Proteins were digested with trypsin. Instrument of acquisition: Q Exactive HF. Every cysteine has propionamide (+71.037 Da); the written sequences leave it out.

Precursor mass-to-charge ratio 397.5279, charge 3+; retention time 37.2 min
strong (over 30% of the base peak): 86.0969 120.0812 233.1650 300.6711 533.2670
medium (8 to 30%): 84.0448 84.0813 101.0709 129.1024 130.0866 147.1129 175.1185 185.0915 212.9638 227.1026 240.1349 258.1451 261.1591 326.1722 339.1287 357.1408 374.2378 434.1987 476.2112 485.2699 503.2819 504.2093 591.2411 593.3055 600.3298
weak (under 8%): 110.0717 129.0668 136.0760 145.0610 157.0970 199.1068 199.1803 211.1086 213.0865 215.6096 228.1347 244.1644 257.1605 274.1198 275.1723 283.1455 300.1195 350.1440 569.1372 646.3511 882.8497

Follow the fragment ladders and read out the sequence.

Precursor (3+) at m/z 397.5279: neutral mass 1189.562 Da.

Beginning at water plus a proton (19.018), read the y ions from the C-terminus:
y1 147.1129: +128.0951 = K
y2 275.1723: +128.0594 = Q
y3 374.2378: +99.0655 = V
y4 503.2819: +129.0441 = E
y5 600.3298: +97.0479 = P
Whole peptide (MH+) minus the last y ion: 590.24 = residues not identified by this step

b ladder, starting at 1.007 for a proton, read from the N-terminus:
b2 213.0865: +212.0792 = a gap that may be D + P (this step gives no order)
b3 300.1195: +87.0330 = S
b4 357.1408: +57.0213 = G
b5 504.2093: +147.0685 = F
b6 591.2411: +87.0318 = S

Together the steps give [gap 212.0792]SGFSPEVQK, with each open stretch written as its mass.

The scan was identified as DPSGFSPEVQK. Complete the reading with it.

212.0792 Da is DP, whose residues add up to 212.080.
Peptide mass: 1189.562 Da (calculated).

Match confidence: high
Annotation: 84.0448 -> immonium E-18, 84.0813 -> immonium K-17, 101.0709 -> immonium Q, 120.0812 -> immonium F, 129.1024 -> y1-18, 130.0866 -> y1-17, 147.1129 -> y1, 185.0915 -> a2, 213.0865 -> b2, 257.1605 -> y2-18, 258.1451 -> y2-17, 275.1723 -> y2, 300.1195 -> b3, 300.6711 -> y5^2, 326.1722 -> PEV internal, 339.1287 -> b4-18, 357.1408 -> b4, 374.2378 -> y3, 476.2112 -> a5, 485.2699 -> y4-18, 503.2819 -> y4, 504.2093 -> b5, 591.2411 -> b6, 600.3298 -> y5